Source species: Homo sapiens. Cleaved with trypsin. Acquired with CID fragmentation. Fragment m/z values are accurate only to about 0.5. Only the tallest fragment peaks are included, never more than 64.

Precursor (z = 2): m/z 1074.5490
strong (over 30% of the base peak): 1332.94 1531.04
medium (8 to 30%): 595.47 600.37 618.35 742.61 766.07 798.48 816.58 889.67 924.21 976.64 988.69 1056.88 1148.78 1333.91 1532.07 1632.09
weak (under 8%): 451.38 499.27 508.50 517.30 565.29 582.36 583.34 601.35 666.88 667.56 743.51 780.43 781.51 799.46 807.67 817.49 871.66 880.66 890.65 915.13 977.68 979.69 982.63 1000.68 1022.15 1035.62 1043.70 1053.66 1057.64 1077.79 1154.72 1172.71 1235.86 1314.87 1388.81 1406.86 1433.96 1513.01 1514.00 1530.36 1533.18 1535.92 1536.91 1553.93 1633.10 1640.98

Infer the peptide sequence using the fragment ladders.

The precursor ion (m/z 1074.5490, charge 2+) has a neutral mass of 2147.083 Da.

The y series goes from the C-terminus, and its starting value is water plus a proton (19.018):
y1 451.38: +432.36 = K(+304.21)
y2 508.50: +57.12 = G
y3 595.47: +86.97 = S
y4 742.61: +147.14 = F
y5 889.67: +147.06 = F
y6 976.64: +86.97 = S
y7 1077.79: +101.15 = T
y8 1148.78: +70.99 = A
y9 1235.86: +87.08 = S
y10 1332.94: +97.08 = P
y11 1433.96: +101.02 = T
y12 1531.04: +97.08 = P
y13 1632.09: +101.05 = T
From the last y ion up to MH+: 516.00 = a gap, not read here

Reading the b ions from the N-terminus, with a proton (1.007) as the start:
b? 517.30: +516.29 = a gap, not read here
b? 618.35: +101.05 = T
b? 816.58: +198.23 = a gap, perhaps P + T, or V + V
b? 1000.68: +184.10 = a gap, perhaps A + L/I, or P + S
b? 1172.71: +172.03 = a gap, perhaps A + T, or D + G
b? 1406.86: +234.15 = a gap, perhaps A + Y, or F + S, or H + P, or M(+15.99) + S
b? 1553.93: +147.07 = F
b? 1640.98: +87.05 = S
From the last b ion up to MH+ less water: 489.10 = a gap, perhaps G + K(+304.21)

Sequence with mass gaps: <gap 516.29>TPTPSATSFFSGK[TMTpro].

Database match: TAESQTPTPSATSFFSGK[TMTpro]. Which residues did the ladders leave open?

516.29: TAESQ, 516.218 by calculation
Total: 2147.071 Da calculated, 2147.083 Da from the precursor.

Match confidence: 0.99
Ion assignments:
451.38: y1
499.27: b5-18
508.50: y2
517.30: b5
595.47: y3
600.37: b6-18
618.35: b6
742.61: y4
743.51: y4 iso1
766.07: y12^2+
798.48: b8-18
816.58: b8
817.49: b8 iso1
880.66: y14^2+
889.67: y5
890.65: y5 iso1
924.21: y15^2+
976.64: y6
977.68: y6 iso1
982.63: b10-18
988.69: y16^2+
1000.68: b10
1043.70: a11
1053.66: b11-18
1077.79: y7
1148.78: y8
1154.72: b12-18
1172.71: b12
1235.86: y9
1314.87: y10-18
1332.94: y10
1333.91: y10 iso1
1388.81: b14-18
1406.86: b14
1433.96: y11
1513.01: y12-18
1531.04: y12
1532.07: y12 iso1
1535.92: b15-18
1553.93: b15
1632.09: y13
1633.10: y13 iso1
1640.98: b16